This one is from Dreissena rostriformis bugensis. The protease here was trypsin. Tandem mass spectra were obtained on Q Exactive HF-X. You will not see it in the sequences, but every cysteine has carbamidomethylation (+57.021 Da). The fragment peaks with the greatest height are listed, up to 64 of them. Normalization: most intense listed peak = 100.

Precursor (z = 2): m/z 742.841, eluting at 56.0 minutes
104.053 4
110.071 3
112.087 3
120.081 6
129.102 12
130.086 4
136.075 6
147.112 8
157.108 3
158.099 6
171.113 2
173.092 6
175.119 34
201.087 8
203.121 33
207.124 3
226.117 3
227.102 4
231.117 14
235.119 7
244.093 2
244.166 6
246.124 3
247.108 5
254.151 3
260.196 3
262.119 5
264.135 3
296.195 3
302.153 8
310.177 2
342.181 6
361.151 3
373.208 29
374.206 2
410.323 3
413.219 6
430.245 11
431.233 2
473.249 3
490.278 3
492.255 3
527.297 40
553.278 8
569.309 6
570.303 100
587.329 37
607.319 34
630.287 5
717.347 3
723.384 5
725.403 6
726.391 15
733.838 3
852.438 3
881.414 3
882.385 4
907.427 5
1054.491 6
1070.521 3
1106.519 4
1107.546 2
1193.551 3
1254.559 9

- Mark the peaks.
    104.053 Imm-M
  110.071 Imm-H
  120.081 Imm-F
  129.102 y1-H2O
  130.086 y1-NH3
  147.112 y1
  203.121 a2
  231.117 b2
  302.153 b3
  373.208 y3
  492.255 y4-H2O
  607.319 y5
  733.838 precursor-H2O++
  907.427 y8
  1054.491 y9

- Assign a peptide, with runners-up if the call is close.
  MVAEFNADPHPEK
Confidence in the match: confident, 99%

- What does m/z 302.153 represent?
  m/z 302.153 is b3: the first 3 residues (MVA), charge 1+.